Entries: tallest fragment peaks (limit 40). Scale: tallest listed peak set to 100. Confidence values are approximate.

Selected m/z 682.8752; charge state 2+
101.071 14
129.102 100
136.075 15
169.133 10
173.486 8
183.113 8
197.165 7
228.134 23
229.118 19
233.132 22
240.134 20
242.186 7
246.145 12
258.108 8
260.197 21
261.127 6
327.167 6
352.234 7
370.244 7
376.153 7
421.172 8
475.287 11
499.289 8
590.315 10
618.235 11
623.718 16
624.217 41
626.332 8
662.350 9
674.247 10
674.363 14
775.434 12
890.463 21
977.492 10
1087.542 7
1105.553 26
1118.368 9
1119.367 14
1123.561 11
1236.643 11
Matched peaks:
101.071	imm. Q
136.075	imm. Y
242.186	b2+
260.197	y2+
352.234	b3-H2O+
370.244	b3+
421.172	int. QEY
475.287	y4+
499.289	b4+
590.315	y5+
662.350	b5+
674.363	parent-NH3++
775.434	b6+
890.463	b7+
977.492	b8+
1087.542	b9-H2O+
1105.553	b9+
1123.561	y9+
1236.643	y10+
Best candidate: KLQEYIDSQKL
Conf.: firm
Lower-ranked matches: none found
Molecular formula: C61H101N15O20
Monoisotopic mass: 1363.7347 Da
Error: +0.8 ppm
Matched intensity: 39%
Bond coverage: 9 of 10
Residues whose order the peaks leave open: K10-L11

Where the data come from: Species of origin: Homo sapiens. Sample details: run type: fraction series; strain: SK-N-MC expressing HLA-A*02:01; material: cells; health: Ewing sarcoma; treatment: interferon gamma; dose: 100 IU/mL; time: 24 h; extract: HLA class I peptides (bb7.2 immunoprecipitation); fraction: 8. Was there a digestion step? No, the peptides were measured without protease treatment. Instrument = Orbitrap Fusion; fragmentation = HCD.